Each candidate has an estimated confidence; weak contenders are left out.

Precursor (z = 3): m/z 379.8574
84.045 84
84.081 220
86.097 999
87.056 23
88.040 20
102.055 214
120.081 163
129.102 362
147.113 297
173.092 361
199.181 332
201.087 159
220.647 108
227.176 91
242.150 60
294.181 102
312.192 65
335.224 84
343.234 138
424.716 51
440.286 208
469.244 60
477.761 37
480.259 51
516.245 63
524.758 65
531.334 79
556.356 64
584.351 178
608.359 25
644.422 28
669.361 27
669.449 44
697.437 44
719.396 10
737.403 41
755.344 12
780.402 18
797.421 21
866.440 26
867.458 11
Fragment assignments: 84.05 (immonium E-18); 84.08 (immonium K-17); 102.06 (immonium E); 120.08 (immonium F); 129.10 (y1-18); 147.11 (y1); 173.09 (a2); 201.09 (b2); 294.18 (y2); 424.72 (y6-18^2); 469.24 (y7^2); 480.26 (y3); 524.76 (y8-18^2); 608.36 (y4); 719.40 (y5-18); 737.40 (y5); 866.44 (y6)
Top hit: AEAEEKWFK
Probability correct: 0.99
Modifications: none
Calculated monoisotopic mass: 1136.5502 Da
Share of listed intensity explained: 45%
Backbone bonds with an ion: 7 of 8
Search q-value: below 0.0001
Neutral mass: 1136.550 Da
Order taken from the database: A1-E2
Probable co-eluting peptide: LIRGGSLPPVK [z=3] - 227.18 (b2); 343.23 (y3); 440.29 (y4); 584.35 (b6); 697.44 (b7)

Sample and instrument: The origin of the sample is Mus musculus. The sample: material: nuclear extract; extract: GFP-trap immunoprecipitate. Peptides were generated by digestion with trypsin. Spectra from Q Exactive HF-X, fragmentation method HCD.